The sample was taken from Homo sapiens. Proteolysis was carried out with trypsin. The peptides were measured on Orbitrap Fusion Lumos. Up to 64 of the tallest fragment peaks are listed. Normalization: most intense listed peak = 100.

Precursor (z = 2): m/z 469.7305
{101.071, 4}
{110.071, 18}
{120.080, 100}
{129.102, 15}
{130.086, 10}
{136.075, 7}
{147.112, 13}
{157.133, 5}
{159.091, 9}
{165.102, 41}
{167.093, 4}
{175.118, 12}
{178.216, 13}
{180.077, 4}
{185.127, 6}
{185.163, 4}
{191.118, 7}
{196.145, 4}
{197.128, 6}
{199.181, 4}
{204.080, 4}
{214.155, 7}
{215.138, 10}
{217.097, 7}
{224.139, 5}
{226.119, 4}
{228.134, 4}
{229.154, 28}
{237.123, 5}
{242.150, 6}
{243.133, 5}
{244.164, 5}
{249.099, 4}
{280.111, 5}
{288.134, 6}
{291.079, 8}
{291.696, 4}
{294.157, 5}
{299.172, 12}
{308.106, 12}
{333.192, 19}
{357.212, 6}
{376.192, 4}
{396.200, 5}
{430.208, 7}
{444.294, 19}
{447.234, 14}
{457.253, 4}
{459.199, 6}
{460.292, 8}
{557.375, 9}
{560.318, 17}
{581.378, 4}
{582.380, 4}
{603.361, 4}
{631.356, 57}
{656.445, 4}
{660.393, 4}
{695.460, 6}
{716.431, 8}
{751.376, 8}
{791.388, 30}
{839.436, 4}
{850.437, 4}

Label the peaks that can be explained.
147.112 = y1 +K | 333.192 = y2 +W | 447.234 = y3 +N | 560.318 = y4 +L | 631.356 = y5 +A | 791.388 = y6 +C(cam) | 396.200 = y6^2 | 308.106 = b2 +FC(cam) | 129.102 = y1-18 | 130.086 = y1-17 | 430.208 = y3-17 | 280.111 = a2 | 157.133 = int AL-28 | 185.127 = int AL | 228.134 = int LN | 299.172 = int ALN | 459.199 = int C(cam)ALN | 120.080 = Imm-F | 159.091 = Imm-W

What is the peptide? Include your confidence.
FC(cam)ALNWK
Assignment confidence: 99%
Other contenders: none

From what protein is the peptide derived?
Regucalcin (RGN, Q15493), residues 77 to 83.

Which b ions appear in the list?
b2.

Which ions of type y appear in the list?
y1, y2, y3, y4, y5 and y6.